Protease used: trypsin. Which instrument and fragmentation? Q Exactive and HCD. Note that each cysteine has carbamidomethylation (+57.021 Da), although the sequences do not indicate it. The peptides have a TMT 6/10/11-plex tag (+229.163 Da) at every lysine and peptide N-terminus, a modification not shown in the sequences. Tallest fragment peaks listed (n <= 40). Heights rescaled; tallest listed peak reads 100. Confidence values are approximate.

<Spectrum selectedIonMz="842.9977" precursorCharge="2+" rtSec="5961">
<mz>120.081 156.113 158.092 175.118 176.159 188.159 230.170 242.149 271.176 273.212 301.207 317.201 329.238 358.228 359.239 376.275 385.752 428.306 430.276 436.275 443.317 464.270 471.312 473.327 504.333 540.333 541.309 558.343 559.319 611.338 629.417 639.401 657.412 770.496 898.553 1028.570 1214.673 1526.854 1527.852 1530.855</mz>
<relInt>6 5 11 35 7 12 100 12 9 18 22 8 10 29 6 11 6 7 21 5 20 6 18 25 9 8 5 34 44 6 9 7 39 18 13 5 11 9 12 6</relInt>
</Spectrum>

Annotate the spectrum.
175.118 y1
359.239 y3
430.276 y4
559.319 y5
1028.570 y9
301.207 b1
358.228 b2
558.343 b4
657.412 b5
770.496 b6
898.553 b7
158.092 y1-17
271.176 y2-17
541.309 y5-18
540.333 b4-18
639.401 b5-18
273.212 a1
629.417 a5
242.149 IQ internal
230.170 whole tag

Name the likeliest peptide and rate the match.
AGVTVIQIDEAALR 99%

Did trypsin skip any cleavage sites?
Zero missed sites.

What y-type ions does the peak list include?
y1, y3, y4, y5 and y9.

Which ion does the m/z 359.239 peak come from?
The identity of the m/z 359.239 peak is y3: the last 3 residues (ALR), charge 1+.